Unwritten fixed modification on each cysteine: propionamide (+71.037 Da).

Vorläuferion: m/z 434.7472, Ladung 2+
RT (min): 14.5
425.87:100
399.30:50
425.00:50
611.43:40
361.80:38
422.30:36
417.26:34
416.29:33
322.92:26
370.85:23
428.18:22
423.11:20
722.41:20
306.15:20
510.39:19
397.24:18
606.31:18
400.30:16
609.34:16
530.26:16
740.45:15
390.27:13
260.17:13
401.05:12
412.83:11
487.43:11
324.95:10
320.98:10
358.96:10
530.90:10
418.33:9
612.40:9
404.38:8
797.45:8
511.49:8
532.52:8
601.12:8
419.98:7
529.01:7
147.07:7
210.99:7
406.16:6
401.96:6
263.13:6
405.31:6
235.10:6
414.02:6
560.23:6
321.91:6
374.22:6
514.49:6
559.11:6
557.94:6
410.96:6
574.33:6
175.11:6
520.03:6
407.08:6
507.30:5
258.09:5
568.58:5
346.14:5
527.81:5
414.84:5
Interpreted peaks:
mz,ion
147.07,y(1)+
258.09,b(3)+
260.17,y(2)+
306.15,y(5)++
361.80,b(7)++ or y(6)-H2O++
370.85,y(6)++
397.24,y(3)+
399.30,y(7)++
425.87,prec-H2O++
510.39,y(4)+
511.49,y(4)+ 13C
609.34,b(6)+
611.43,y(5)+
612.40,y(5)+ 13C
722.41,b(7)+
740.45,y(6)+
797.45,y(7)+
Likeliest peptide: AGETIHIK [99%]
Molecular formula: C38H65N11O12
Calculated mass: 867.4814 Da
Precursor mass error: -1.8 ppm
Intensity explained: 43%
Cleavages seen: 7 of 7
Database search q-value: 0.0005
Order taken from the database: none

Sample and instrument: Experimental condition: run type: fraction series; organism: Methanosaeta and Candidatus Velamenicoccus archaeovorus (enrichment culture); material: cells; medium: methanogenic medium with limonene as carbon source; fraction: gel slice 10. Digestion: trypsin. Fragmentation was carried out by CID, with LTQ Orbitrap Velos as the instrument. Fragment m/z values are accurate only to about 0.5.